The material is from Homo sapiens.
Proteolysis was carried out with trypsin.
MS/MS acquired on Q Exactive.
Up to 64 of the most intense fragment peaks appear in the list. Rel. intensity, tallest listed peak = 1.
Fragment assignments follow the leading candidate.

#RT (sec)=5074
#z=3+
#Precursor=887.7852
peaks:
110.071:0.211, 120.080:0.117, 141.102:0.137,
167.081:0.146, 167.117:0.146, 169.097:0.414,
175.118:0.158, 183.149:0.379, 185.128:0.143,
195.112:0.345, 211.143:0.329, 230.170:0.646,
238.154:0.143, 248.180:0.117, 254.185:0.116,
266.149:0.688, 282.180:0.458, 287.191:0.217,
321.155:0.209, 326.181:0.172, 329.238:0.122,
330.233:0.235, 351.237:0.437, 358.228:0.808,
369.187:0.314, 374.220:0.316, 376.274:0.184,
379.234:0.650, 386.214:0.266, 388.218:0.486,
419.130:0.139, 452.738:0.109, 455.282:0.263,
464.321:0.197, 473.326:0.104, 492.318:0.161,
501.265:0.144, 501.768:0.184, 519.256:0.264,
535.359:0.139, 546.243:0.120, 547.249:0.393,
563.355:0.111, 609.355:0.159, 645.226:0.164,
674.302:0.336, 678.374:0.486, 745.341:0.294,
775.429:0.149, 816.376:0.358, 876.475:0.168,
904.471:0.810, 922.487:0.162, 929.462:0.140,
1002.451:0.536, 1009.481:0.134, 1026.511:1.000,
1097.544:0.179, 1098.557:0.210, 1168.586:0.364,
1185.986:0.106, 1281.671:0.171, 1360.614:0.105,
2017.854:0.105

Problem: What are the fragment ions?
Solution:
m/z 175.118: y_1
m/z 386.214: y_4
m/z 546.243: y_5
m/z 674.302: y_7
m/z 745.341: y_8
m/z 816.376: y_9
m/z 929.462: y_10
m/z 1026.511: y_11
m/z 1097.544: y_12
m/z 1168.586: y_13
m/z 1281.671: y_14
m/z 287.191: b_1
m/z 358.228: b_2
m/z 455.282: b_3
m/z 609.355: b_5
m/z 1002.451: b_8
m/z 369.187: y_4-NH3
m/z 1009.481: y_11-NH3
m/z 678.374: b_6-H3PO4
m/z 775.429: b_7-H3PO4
m/z 904.471: b_8-H3PO4
m/z 330.233: a_2
m/z 141.102: int(AP-CO)
m/z 167.117: int(PP-CO)
m/z 169.097: int(AP)
m/z 183.149: int(PL-CO)
m/z 185.128: int(AL)
m/z 195.112: int(PP)
m/z 211.143: int(PL)
m/z 266.149: int(APP)
m/z 282.180: int(PAL)
m/z 379.234: int(PPAL)
m/z 419.130: int(PPGS[Phospho])
m/z 492.318: int(PPALL)
m/z 563.355: int(PPALLA)
m/z 645.226: int(PPGS[Phospho]PE)
m/z 230.170: tag ion
m/z 1098.557: y_12 M+1

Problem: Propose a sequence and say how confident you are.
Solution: [TMT6plex]-GAPPGS[Phospho]PEPPALLAAPLAAGAC[Carbamidomethyl]PGGR, firm

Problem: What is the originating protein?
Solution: Microtubule cross-linking factor 1 (MTCL1, Q9Y4B5), residues 258 to 283.